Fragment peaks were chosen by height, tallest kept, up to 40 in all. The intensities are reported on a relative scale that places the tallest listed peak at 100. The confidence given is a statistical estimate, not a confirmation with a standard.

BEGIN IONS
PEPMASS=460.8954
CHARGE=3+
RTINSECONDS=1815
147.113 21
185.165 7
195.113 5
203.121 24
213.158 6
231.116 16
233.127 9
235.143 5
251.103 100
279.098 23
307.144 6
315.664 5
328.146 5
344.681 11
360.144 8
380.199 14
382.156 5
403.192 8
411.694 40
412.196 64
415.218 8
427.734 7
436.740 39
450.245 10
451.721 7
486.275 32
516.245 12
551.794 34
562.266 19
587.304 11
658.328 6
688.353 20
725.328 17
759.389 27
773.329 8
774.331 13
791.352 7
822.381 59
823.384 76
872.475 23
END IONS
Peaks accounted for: {"y3 +FQR": 450.245, "y4 +H": 587.304, "y5 +T": 688.353, "y5++": 344.681, "y6 +A": 759.389, "y6++": 380.199, "y7 +L": 872.475, "y7++": 436.740, "y8++ +V": 486.275, "y9++ +M": 551.794, "b2 +DY": 279.098, "y7-H2O++": 427.734, "a2": 251.103, "internal-VL-CO": 185.165, "internal-MV-CO": 203.121, "internal-VL": 213.158, "internal-MV": 231.116}
Sequence: DYMVLATHFQR [high]
Calculated monoisotopic mass: 1379.6656 Da
Precursor error: -0.9 ppm
Neutral mass: 1379.664 Da
Residues the ladder does not order: D1-Y2, F9-R11

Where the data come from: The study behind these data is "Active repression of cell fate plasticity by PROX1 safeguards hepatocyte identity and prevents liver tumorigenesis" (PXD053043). The sample comes from Mus musculus. The study asks whether lineage-specific repressors such as PROX1 actively suppress alternative cell fates to safeguard hepatocyte identity and prevent liver cancer. For the proteomics part, PROX1 was immunoprecipitated from nuclear lysates of mouse liver and hippocampus, with control IgG pull-downs, to identify PROX1 interaction partners. Conditions of this sample: strain: C57BL/6N; extract: nuclear lysate immunoprecipitation. Protease used: trypsin. Peptides were fragmented with HCD and the spectra were recorded on Orbitrap Exploris 480.